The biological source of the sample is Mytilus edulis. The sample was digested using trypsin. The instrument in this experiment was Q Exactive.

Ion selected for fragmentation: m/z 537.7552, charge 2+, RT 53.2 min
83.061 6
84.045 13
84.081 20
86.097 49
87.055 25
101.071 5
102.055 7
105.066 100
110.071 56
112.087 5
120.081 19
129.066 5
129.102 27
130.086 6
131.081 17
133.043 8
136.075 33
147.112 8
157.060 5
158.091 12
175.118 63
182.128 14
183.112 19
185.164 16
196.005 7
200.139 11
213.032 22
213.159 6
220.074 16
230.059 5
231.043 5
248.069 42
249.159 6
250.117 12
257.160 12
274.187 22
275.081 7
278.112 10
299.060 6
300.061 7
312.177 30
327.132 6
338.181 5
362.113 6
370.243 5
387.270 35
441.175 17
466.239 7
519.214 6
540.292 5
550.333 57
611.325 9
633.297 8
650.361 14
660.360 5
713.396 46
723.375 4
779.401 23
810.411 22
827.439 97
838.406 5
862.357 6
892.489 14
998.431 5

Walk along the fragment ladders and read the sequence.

The 2+ precursor ion, m/z 537.7552, has neutral mass 1073.496 Da.

y ladder as read from the C-terminus, with water plus a proton (19.018) as the base:
y1 175.118: +156.100 = R
y2 274.187: +99.069 = V
y3 387.270: +113.083 = L/I
y4 550.333: +163.063 = Y
y5 713.396: +163.063 = Y
y6 827.439: +114.043 = N
Going from the last y ion to the whole peptide (MH+): 247.06 = maybe C(+57.02) + S; order not shown

Stepping through the b ions from the N-terminus, beginning from a proton (1.007):
b2 248.069: +247.062 = maybe C(+57.02) + S; order not shown
b3 362.113: +114.044 = N

These steps get as far as <247.062>NYYLVR, leaving the gaps open. Any L could be I.

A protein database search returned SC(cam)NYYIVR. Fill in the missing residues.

- SC(cam): calculated 247.063, observed 247.062
The peptide's calculated mass is 1073.496 Da.

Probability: 0.99
Peak annotations: L/I immonium at 86.10; N immonium at 87.06; R-NH3 immonium at 112.09; C(cam) immonium at 133.04; Y immonium at 136.08; y1-NH3 at 158.09; y1 at 175.12; int IV-CO at 185.16; int IV at 213.16; a2 at 220.07; b2-H2O at 230.06; b2 at 248.07; int NY-CO at 250.12; y2-NH3 at 257.16; y2 at 274.19; int C(cam)N at 275.08; int NY at 278.11; int YY at 327.13; b3 at 362.11; y3-NH3 at 370.24; y3 at 387.27; int NYY at 441.18; y4 at 550.33; y5 at 713.40; y6-NH3 at 810.41; y6 at 827.44
Further peaks fit a co-eluting peptide: QVAGSM(ox)KLELAQYR, charge 3, m/z 537.28; its peaks: y2 at 338.18; y3 at 466.24; y5 at 650.36; y6 at 779.40; y7 at 892.49